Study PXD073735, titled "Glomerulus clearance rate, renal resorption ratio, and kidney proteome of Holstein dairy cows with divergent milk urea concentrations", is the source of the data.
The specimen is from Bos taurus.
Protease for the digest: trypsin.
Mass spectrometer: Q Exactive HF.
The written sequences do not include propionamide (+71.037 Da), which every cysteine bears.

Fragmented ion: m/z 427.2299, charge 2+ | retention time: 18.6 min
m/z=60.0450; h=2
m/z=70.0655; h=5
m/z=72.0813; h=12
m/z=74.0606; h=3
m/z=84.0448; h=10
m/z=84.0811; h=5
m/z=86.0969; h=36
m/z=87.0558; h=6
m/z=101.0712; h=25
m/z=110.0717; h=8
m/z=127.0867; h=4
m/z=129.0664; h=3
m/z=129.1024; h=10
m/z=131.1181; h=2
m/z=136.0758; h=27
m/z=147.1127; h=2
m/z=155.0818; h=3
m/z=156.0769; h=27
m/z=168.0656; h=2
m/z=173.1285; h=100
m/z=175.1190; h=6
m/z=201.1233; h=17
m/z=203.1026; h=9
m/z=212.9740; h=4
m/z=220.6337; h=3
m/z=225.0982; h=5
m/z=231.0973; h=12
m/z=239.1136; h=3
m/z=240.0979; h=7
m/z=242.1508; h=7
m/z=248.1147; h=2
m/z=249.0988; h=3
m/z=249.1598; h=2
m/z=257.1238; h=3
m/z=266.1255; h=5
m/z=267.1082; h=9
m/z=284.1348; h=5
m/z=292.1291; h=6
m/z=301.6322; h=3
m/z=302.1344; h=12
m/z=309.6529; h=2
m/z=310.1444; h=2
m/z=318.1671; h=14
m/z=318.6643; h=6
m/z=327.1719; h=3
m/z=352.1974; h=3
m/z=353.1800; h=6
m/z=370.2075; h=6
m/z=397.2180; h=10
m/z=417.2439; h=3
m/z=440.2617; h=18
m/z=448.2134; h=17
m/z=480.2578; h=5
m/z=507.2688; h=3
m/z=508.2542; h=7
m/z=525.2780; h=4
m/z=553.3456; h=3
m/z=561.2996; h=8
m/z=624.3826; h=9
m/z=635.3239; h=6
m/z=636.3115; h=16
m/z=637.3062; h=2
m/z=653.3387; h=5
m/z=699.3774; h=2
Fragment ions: 156.0769 = y1, 284.1348 = y2, 397.2180 = y3, 525.2780 = y4, 653.3387 = y5, 327.1719 = y5^2+, 201.1233 = b2, 266.1255 = y2-H2O, 267.1082 = y2-NH3, 507.2688 = y4-H2O, 508.2542 = y4-NH3, 636.3115 = y5-NH3, 60.0450 = a1, 173.1285 = a2, 242.1508 = internal LQ, 257.1238 = internal QQ, 370.2075 = internal LQQ, 84.0448 = imm Q-NH3, 86.0969 = imm L/I, 101.0712 = imm Q, 110.0717 = imm H
Match: SLQQLQH (confidence 0.99)
Chemical formula: C36H60N12O12
Calculated mass: 852.4454 Da
Explained intensity: 54%
Likely co-fragmented peptide: TEALPPAR, 2+, precursor 427.74. Ions: 175.1190 = y1, 231.0973 = b2, 302.1344 = b3, 440.2617 = y4, 553.3456 = y5, 624.3826 = y6